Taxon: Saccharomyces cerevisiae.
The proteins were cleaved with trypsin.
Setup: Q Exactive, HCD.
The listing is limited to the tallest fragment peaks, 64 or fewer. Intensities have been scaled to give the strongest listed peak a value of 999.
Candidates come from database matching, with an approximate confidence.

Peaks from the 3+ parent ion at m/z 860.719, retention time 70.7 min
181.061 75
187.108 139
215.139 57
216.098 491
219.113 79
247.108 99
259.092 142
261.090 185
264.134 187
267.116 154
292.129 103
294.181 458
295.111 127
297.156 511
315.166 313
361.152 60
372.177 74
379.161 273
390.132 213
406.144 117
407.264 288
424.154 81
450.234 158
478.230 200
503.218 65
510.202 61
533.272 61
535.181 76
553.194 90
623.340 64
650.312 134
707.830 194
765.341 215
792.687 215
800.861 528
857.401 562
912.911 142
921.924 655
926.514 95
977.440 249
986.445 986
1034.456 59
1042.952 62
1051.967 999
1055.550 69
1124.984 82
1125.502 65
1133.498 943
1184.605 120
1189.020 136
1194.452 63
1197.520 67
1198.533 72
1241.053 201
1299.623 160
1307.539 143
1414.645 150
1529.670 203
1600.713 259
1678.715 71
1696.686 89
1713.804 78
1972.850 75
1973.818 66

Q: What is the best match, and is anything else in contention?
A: VSQYMEELADDDEERFSELFK (prob. 0.99)

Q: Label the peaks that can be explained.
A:
y2 294.181
y3 407.264
y5 623.340
y7 926.514
y8 1055.550
y9 1184.605
y10 1299.623
y10++ 650.312
y11 1414.645
y11++ 707.830
y12 1529.670
y12++ 765.341
y13 1600.713
y13++ 800.861
y14 1713.804
y14++ 857.401
y15++ 921.924
y16++ 986.445
y17++ 1051.967
y18++ 1133.498
y19++ 1197.520
y20++ 1241.053
b2 187.108
b3 315.166
b4 478.230
y15-H2O++ 912.911
y16-H2O++ 977.440
y17-H2O++ 1042.952
y18-NH3++ 1124.984
y19-NH3++ 1189.020
b3-H2O 297.156
b9-NH3 1034.456
a4 450.234
internal SQ 216.098
internal EE 259.092
internal ME 261.090
internal QY-CO 264.134
internal YM-CO 267.116
internal QY 292.129
internal YM 295.111
internal SQY-H2O 361.152
internal EEL 372.177
internal SQY 379.161
internal MEE 390.132
internal YME-H2O 406.144
internal YME 424.154
internal MEEL 503.218
internal SQYM 510.202
internal YMEE 553.194

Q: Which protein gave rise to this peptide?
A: Large ribosomal subunit protein uL18 (RPL5, P26321), residues 204 to 224.

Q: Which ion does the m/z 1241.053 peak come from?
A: m/z 1241.053 represents y20++, namely the last 20 residues (SQYMEELADDDEERFSELFK), charge 2+.

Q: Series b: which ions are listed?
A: b2, b3 and b4.

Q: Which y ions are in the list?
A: y2, y3, y5, y7, y8, y9, y10, y11, y12, y13, y14, y15, y16, y17, y18, y19 and y20.